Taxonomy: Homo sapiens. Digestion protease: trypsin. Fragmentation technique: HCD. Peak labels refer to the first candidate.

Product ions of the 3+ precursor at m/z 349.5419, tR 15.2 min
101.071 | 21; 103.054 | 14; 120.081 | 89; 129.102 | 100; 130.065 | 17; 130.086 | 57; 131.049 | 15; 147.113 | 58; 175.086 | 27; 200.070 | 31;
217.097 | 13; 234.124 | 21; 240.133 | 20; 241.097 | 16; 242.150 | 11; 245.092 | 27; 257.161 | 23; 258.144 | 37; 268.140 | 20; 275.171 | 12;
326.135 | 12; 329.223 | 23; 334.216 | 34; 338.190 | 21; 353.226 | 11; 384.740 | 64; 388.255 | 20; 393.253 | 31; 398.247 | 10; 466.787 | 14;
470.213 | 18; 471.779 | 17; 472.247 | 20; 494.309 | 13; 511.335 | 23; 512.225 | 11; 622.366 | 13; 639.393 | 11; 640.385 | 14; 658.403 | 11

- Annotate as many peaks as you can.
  {"Imm-Q": 101.07, "Imm-F": 120.08, "y1-18": 129.10, "y1-17": 130.09, "y1": 147.11, "a2": 234.12, "int. LQ": 242.15, "b2-17": 245.09, "y2-18": 257.16, "y2-17": 258.14, "y2": 275.17, "y5^2": 329.22, "y6-17^2": 384.74, "y3": 388.26, "y6^2": 393.25, "y7^2": 466.79, "int. QRIL": 511.34}

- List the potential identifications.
  1) NFQRILQK (secure, 99%)

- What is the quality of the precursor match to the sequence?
  From the calculated m/z, 349.5417, an error of +0.6 ppm follows.